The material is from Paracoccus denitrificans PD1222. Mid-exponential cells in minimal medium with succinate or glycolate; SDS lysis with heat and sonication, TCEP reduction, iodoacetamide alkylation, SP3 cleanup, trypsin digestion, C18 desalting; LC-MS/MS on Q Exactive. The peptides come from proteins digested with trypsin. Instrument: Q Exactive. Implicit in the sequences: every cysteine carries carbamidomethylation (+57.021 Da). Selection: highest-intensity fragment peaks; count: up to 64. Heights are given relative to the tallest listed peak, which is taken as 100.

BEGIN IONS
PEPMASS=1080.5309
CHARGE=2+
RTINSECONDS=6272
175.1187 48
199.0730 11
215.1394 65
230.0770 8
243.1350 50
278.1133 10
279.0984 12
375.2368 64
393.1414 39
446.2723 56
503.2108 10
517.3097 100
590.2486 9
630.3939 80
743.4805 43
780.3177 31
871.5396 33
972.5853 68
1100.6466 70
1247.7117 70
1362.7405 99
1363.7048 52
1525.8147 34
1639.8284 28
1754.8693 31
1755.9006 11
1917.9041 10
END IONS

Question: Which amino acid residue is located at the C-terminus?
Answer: The residue is arginine (R).

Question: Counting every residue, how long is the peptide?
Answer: The peptide has 18 residues.

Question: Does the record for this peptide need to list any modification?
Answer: None.

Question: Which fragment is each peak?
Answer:
- y1, 175.1187
- a2, 215.1394
- internal-DN, 230.0770
- b2, 243.1350
- internal-NY, 278.1133
- internal-YD, 279.0984
- y3, 375.2368
- internal-YDN, 393.1414
- y4, 446.2723
- b4-H2O, 503.2108
- y5, 517.3097
- y6, 630.3939
- y7, 743.4805
- b6-H2O, 780.3177
- y8, 871.5396
- y9, 972.5853
- y10, 1100.6466
- y11, 1247.7117
- y12, 1362.7405
- y13, 1525.8147
- y14, 1639.8284
- y15, 1754.8693

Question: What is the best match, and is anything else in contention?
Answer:
1. EIYDNYDFQTQILAASIR (confident, 99%)

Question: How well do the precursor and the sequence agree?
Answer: Error -2.9 ppm vs. calculated m/z 1080.5340.

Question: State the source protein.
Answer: Probable transaldolase (tal, A1B4Z2), residues 149 to 166.